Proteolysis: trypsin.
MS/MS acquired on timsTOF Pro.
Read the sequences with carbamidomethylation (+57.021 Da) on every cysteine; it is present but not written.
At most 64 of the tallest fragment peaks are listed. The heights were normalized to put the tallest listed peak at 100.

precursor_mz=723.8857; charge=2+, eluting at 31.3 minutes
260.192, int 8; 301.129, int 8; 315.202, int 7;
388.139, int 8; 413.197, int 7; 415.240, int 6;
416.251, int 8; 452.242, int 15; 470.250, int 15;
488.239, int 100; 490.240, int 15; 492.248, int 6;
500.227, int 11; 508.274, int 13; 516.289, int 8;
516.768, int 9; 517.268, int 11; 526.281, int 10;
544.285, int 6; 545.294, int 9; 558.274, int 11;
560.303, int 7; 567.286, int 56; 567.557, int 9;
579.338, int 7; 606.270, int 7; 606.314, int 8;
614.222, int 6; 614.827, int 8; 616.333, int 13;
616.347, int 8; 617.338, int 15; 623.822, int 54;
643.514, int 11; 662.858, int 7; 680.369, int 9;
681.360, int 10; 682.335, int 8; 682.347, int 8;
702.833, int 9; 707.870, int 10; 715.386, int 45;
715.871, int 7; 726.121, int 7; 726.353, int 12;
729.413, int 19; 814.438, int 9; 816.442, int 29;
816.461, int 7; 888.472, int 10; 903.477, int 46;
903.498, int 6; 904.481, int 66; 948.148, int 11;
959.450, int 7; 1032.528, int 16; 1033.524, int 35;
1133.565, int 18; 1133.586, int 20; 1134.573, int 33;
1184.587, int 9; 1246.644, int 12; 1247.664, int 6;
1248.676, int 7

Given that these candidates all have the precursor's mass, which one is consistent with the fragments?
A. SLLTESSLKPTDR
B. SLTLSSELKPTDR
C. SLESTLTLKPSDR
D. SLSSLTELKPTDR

SLLTESSLKPTDR, option A. Matched b and y ion counts: 12 for A, 7 for B, 3 for C and 5 for D.

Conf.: 99%
Peak assignments: y(4) at 488.239, y(5) at 616.347, y(6) at 729.413, y(7) at 816.461, y(8) at 903.498, y(8)(2+) at 452.242, y(9) at 1032.528, y(9)(2+) at 516.768, y(10) at 1133.586, y(10)(2+) at 567.286, y(11) at 1246.644, y(11)(2+) at 623.822, y(12)(2+) at 680.369, b(5) at 544.285, y(10)-18(2+) at 558.274, y(11)-18(2+) at 614.827, b(5)-18 at 526.281, prec-17(2+) at 715.386, y(9)(2+) iso1 at 517.268